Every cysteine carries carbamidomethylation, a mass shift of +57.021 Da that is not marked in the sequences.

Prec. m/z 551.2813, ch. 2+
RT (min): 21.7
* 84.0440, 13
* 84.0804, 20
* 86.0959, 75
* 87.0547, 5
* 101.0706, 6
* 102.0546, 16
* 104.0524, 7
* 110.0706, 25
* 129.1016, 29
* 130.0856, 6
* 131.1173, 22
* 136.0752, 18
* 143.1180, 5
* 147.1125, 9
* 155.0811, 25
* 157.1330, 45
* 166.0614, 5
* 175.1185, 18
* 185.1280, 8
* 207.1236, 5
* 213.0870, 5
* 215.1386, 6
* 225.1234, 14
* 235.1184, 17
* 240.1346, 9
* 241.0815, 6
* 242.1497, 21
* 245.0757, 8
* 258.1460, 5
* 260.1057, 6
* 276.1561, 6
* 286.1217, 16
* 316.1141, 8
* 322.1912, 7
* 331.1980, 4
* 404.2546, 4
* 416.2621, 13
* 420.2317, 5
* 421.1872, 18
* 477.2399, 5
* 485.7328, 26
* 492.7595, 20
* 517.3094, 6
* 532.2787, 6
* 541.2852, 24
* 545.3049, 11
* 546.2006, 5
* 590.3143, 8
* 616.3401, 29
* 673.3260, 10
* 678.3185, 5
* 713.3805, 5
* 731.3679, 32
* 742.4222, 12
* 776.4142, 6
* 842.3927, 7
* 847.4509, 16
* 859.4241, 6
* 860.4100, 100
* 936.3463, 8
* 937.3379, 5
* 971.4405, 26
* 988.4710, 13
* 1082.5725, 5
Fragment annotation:
175.12  y1+ +R
416.26  y3+ +LQ
545.30  y4+ +E
616.34  y5+ +A
731.37  y6+ +D
860.41  y7+ +E
988.47  y8+ +Q
242.15  b2+ +LQ
842.39  y7-H2O+
971.44  y8-NH3+
485.73  y8-H2O++
225.12  b2-NH3+
245.08  int. ED
316.11  int. EDA
84.04  immonium E-H2O
86.10  immonium L/I
101.07  immonium Q
102.05  immonium E
Proposed peptides:
- LQEDAELQR: high
Mods: none
Theoretical neutral mass: 1100.5462 Da
Precursor mass error: +1.7 ppm
Intensity explained: 46%
Bonds covered: 7 of 8
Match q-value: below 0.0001
Protein match: U2 small nuclear ribonucleoprotein family protein, putative (TGME49_205010, S8F8W2)
Residues: 165-173
Protein's organism: Toxoplasma gondii
Measured neutral mass: 1100.548 Da

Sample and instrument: The material is from Toxoplasma gondii ME49. Proteins were cut into peptides with trypsin. Mass spectrometer used: Orbitrap Eclipse.